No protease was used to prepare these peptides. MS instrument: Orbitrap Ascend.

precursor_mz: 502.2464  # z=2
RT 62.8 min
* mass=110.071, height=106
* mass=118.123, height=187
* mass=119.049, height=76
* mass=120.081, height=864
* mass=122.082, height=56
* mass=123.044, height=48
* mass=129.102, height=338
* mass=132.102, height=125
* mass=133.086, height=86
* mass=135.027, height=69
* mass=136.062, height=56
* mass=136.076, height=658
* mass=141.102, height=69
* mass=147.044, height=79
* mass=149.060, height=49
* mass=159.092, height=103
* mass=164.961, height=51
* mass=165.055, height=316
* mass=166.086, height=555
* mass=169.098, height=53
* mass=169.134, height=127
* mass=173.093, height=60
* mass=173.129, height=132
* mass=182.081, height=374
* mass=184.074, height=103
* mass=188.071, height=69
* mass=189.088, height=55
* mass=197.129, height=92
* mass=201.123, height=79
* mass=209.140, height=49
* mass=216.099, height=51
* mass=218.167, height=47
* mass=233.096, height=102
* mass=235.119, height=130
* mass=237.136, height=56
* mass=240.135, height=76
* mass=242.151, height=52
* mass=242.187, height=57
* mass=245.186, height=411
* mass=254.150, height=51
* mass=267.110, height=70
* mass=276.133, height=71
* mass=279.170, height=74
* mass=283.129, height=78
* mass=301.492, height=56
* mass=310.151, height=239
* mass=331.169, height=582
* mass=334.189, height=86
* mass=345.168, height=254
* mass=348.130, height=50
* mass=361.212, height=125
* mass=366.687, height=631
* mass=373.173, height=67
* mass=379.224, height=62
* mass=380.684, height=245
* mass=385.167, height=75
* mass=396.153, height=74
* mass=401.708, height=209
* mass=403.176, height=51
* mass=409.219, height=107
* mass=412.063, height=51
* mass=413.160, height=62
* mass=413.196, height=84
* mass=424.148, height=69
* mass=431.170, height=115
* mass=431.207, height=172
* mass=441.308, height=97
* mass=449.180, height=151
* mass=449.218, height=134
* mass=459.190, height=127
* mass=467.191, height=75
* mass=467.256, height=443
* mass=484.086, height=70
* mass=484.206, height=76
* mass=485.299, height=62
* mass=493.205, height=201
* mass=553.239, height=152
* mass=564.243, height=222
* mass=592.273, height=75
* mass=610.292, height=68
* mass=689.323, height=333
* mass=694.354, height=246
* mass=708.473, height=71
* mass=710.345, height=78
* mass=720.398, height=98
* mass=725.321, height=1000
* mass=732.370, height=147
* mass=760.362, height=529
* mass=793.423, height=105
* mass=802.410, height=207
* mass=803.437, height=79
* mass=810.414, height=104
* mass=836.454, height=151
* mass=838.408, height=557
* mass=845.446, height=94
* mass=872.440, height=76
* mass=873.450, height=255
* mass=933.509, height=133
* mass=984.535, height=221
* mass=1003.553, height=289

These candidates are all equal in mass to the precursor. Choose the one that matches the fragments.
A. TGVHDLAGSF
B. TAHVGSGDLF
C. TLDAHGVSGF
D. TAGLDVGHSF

Candidate B, TAHVGSGDLF. Ion matches (b and y): 3 for A, 8 for B, 3 for C and 3 for D.

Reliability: confident, 99%
Interpreted peaks: {"b8": 725.321, "F immonium": 120.081, "b9": 838.408, "y1": 166.086, "b3": 310.151, "b4": 409.219, "H immonium": 110.071, "a9": 810.414, "y2": 279.170, "b7": 610.292, "int. SGDL": 373.173, "b2": 173.093}
Further peaks fit a co-eluting peptide: APEEHPVLL (2+), giving y1 132.102, b2 169.098, y2 245.186, y4 441.308, b5 564.243, b7 760.362, y7 836.454, b8 873.450, y8 933.509